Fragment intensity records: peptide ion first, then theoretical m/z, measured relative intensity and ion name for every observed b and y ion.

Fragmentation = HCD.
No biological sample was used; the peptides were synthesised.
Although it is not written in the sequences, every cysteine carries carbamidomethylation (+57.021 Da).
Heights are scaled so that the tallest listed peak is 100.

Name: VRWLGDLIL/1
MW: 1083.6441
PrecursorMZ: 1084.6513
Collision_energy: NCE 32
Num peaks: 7
256.1768 7 b2
442.2561 2 b3
612.3616 2 b5
727.3886 100 b6
829.4818 3 y7
840.4727 8 b7
953.5567 10 b8

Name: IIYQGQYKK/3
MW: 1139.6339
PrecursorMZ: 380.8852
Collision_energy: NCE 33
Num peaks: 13
147.1128 36 y1
227.1754 16 b2
275.2078 47 y2
312.1792 3 y5^2+
376.2085 5 y6^2+
390.2387 2 b3
438.2711 43 y3
457.7402 18 y7^2+
514.2822 3 y8^2+
566.3297 6 y4
623.3511 100 y5
751.4097 32 y6
914.4730 24 y7

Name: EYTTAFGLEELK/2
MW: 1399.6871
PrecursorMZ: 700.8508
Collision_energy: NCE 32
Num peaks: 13
147.1128 19 y1
260.1969 22 y2
293.1132 25 b2
389.2395 13 y3
394.1609 6 b3
418.2316 3 y7^2+
518.2820 22 y4
631.3661 13 y5
688.3876 73 y6
835.4560 100 y7
906.4931 62 y8
1007.5408 46 y9
1108.5885 52 y10

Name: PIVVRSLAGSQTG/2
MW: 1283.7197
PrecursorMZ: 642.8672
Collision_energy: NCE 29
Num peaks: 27
177.0870 63 y2
211.1441 100 b2
305.1456 15 y3
310.2125 40 b3
383.2527 3 b7^2+
392.1776 4 y4
409.2809 8 b4
418.7713 7 b8^2+
447.2820 9 b9^2+
449.1991 8 y5
490.7980 25 b10^2+
520.2361 14 y6
554.8273 55 b11^2+
565.3820 20 b5
605.3511 38 b12^2+
633.3203 2 y7
652.4141 8 b6
720.3522 3 y8
765.4981 46 b7
836.5353 75 b8
876.4534 19 y9
893.5567 36 b9
975.5218 32 y10
980.5887 52 b10
1074.5902 80 y11
1108.6473 60 b11
1187.6743 12 y12